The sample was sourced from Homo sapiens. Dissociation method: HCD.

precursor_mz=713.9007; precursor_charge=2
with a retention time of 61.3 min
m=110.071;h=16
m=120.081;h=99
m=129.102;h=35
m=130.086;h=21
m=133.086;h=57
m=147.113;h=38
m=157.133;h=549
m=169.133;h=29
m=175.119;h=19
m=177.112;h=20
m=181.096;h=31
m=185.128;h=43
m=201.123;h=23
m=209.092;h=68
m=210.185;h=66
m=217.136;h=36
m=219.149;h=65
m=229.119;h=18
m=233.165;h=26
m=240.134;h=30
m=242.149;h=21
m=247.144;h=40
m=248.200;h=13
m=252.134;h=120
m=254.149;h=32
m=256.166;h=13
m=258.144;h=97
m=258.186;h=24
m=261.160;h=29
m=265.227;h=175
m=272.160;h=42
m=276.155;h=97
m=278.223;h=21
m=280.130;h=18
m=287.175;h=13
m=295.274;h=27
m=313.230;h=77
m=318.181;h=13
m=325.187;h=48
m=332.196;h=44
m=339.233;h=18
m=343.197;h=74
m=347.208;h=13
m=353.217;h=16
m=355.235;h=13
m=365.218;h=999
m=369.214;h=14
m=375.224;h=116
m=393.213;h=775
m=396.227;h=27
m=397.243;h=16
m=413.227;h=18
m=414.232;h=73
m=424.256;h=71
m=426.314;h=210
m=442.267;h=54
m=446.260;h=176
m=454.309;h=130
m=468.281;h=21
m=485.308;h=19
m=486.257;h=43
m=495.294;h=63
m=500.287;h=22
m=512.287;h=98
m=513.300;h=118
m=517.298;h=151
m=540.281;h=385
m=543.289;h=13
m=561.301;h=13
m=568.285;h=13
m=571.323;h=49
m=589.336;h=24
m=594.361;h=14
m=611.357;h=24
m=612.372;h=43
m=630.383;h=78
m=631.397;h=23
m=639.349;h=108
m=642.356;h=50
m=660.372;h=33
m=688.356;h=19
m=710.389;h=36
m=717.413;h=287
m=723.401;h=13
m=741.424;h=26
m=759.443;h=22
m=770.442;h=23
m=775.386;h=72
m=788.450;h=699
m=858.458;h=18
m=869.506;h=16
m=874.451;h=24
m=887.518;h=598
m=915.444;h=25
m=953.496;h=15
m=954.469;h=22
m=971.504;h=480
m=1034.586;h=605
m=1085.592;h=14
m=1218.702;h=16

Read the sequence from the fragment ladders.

Charge 2+ and m/z 713.9007 put the neutral mass of the precursor at 1425.787 Da.

Start at 19.018 (water plus a proton) and follow the y series from the C-terminus:
y1 147.113: +128.095 = K
y2 276.155: +129.042 = E
y3 375.224: +99.069 = V
y4 446.260: +71.036 = A
y5 517.298: +71.038 = A
y6 630.383: +113.085 = L/I
y7 717.413: +87.030 = S
y8 788.450: +71.037 = A
y9 887.518: +99.068 = V
y10 1034.586: +147.068 = F
y12 1218.702: +184.116 = a gap that could be A + L/I
Gap from the last y ion to MH+: 208.09 = a gap that could be A + H

Start at 1.007 (a proton) and follow the b series from the N-terminus:
b2 209.092: +208.085 = a gap that could be A + H
b3 280.130: +71.038 = A
b4 393.213: +113.083 = L/I
b5 540.281: +147.068 = F
b6 639.349: +99.068 = V
b7 710.389: +71.040 = A

Reading, N- to C-terminus: (208.085 Da)ALFVASLAAVEK (unresolved stretches are given as masses). Leu and Ile weigh the same, so both are written L.

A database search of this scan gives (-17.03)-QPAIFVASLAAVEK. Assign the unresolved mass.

(-17.03)-QP accounts for the 208.085 gap (calc. 208.085).
Whole peptide: calculated 1425.787 Da, measured 1425.787.

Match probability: 0.99
Marked peaks:
* 120.081 = Imm-F
* 129.102 = y1-18
* 130.086 = y1-17
* 147.113 = y1
* 157.133 = internal AI-28
* 181.096 = a2
* 185.128 = internal AI
* 201.123 = internal SL
* 209.092 = b2
* 219.149 = internal FV-28
* 229.119 = internal VE
* 233.165 = internal IF-28
* 242.149 = internal AAV
* 247.144 = internal FV
* 252.134 = a3
* 254.149 = internal ASL-18
* 256.166 = internal LAA
* 258.144 = y2-18
* 261.160 = internal IF
* 272.160 = internal ASL
* 276.155 = y2
* 280.130 = b3
* 318.181 = internal FVA
* 332.196 = internal AIF
* 343.197 = internal ASLA
* 355.235 = internal LAAV
* 365.218 = a4
* 375.224 = y3
* 393.213 = b4
* 446.260 = y4
* 512.287 = a5
* 517.298 = y5
* 540.281 = b5
* 611.357 = a6
* 612.372 = y6-18
* 630.383 = y6
* 639.349 = b6
* 710.389 = b7
* 717.413 = y7
* 770.442 = y8-18
* 788.450 = y8
* 869.506 = y9-18
* 887.518 = y9
* 1034.586 = y10
* 1218.702 = y12